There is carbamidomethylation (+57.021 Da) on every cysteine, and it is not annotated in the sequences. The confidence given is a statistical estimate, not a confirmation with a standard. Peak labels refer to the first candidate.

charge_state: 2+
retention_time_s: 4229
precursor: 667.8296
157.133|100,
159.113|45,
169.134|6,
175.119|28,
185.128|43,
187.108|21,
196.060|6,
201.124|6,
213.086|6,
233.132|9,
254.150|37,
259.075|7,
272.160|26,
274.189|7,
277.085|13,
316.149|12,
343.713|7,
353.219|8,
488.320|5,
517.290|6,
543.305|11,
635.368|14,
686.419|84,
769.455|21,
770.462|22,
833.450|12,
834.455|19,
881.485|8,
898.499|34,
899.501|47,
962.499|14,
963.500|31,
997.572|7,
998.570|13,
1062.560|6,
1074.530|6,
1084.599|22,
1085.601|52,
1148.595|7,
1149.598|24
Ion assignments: y1 +R = 175.119 | y2 +V = 274.189 | y4 +GW = 517.290 | y9 = 1074.530 | a2 = 233.132
Sequences that fit:
1. M[Oxidation]LDNNTIGWVR [high, 90%]
Molecular formula: C57H91N17O18S; Error: -0.2 ppm; Intensity explained: 7%; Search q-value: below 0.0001; Protein match: C-terminal processing peptidase (ctpA, Q1LRU0); Species: Cupriavidus metallidurans
Likely interfering peptide: AISVEM[Oxidation]PTTLVR/2 at m/z 666.86, with b2 = 185.128 | b3 = 272.160 | y4 = 488.320 | y6 = 686.419 | y7 = 833.450 | y8 = 962.499 | y10 = 1148.595

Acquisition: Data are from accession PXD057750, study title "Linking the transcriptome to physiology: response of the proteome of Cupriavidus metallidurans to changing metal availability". This sample is of Cupriavidus metallidurans CH34 origin. Protease used: trypsin. Mass spectrometer: Orbitrap Exploris 480. Fragmentation method: HCD.